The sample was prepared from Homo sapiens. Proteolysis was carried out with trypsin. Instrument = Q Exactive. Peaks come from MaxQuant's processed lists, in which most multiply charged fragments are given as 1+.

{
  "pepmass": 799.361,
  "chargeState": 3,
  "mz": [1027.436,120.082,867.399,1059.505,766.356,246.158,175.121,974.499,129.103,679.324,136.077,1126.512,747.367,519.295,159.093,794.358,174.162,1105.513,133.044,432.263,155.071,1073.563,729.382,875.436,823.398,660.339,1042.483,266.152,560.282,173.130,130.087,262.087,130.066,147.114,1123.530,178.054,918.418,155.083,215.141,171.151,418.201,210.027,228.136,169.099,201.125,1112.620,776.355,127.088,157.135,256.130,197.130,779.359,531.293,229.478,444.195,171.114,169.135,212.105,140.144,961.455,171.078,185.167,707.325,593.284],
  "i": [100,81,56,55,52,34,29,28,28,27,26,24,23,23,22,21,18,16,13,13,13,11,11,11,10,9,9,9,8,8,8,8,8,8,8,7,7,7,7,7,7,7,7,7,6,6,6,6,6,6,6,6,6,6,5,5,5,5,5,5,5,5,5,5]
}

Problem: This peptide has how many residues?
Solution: Length: 22 residues.

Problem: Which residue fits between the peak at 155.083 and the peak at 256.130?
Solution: With a residue mass of 101.048, threonine (T) matches the gap of 101.047.

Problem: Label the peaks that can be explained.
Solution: 175.121 y1 +R, 432.263 y4 +GSL, 519.295 y5 +S, 679.324 y6 +C[Carbamidomethyl], 766.356 y7 +S, 867.399 y8 +T, 1027.436 y9 +C[Carbamidomethyl], 1126.512 y10 +V, 155.083 b2 +GP, 256.130 b3 +T, 779.359 b7, 1123.530 b11, 961.455 b9-H2O, 1105.513 b11-H2O, 127.088 a2, 228.136 a3, 173.130 int(TV-CO), 201.125 int(TV), 262.087 int(NM[Oxidation]), 120.082 immonium F, 133.044 immonium C(cam), 136.077 immonium Y

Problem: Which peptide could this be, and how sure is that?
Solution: GPTYVNM[Oxidation]TVGSFVC[Carbamidomethyl]TSC[Carbamidomethyl]SGSLR
Match confidence: 99%
Alternatives: none found

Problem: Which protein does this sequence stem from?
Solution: Arf-GAP domain and FG repeat-containing protein 1 (AGFG1, P52594), residues 36 to 57.